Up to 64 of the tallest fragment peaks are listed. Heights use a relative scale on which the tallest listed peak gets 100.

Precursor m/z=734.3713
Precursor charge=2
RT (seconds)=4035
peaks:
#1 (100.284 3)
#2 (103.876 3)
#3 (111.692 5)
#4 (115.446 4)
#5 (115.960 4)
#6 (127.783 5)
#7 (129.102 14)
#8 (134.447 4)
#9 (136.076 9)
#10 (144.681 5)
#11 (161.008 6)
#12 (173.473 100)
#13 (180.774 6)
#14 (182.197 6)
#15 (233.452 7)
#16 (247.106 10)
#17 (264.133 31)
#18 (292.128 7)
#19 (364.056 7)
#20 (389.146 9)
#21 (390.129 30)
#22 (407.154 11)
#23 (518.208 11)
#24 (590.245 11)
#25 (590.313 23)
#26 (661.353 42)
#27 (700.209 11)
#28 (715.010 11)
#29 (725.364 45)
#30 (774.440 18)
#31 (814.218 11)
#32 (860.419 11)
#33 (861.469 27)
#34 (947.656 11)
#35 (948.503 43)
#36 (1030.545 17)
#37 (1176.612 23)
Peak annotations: {"y6": 590.313, "y7 +A": 661.353, "y8 +L": 774.440, "y9 +S": 861.469, "y10 +S": 948.503, "y12 +DL": 1176.612, "b2 +QY": 292.128, "b3 +D": 407.154, "b3-H2O": 389.146, "b3-NH3": 390.129, "b5-NH3": 590.245, "b8-H2O": 860.419, "a2": 264.133, "parent-H2O 2+": 725.364, "imm(Y)": 136.076}
Proposed sequence: QYDLSSLAKSEGGL [very strong]
Intensity explained: 57%
Taxon: Homo sapiens
Stretches of unproven order: Q1-Y2, K9-L14

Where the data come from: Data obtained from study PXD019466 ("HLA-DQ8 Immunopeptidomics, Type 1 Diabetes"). Sample from Homo sapiens. Sample conditions: material: B lymphoblastoid cells (EBV-transformed), HLA-DQ8 immunopurified peptides; extract: anti-HLA-DQ immunoaffinity, acid elution. Digestion: none; peptides measured without protease treatment. Spectra from Orbitrap Fusion.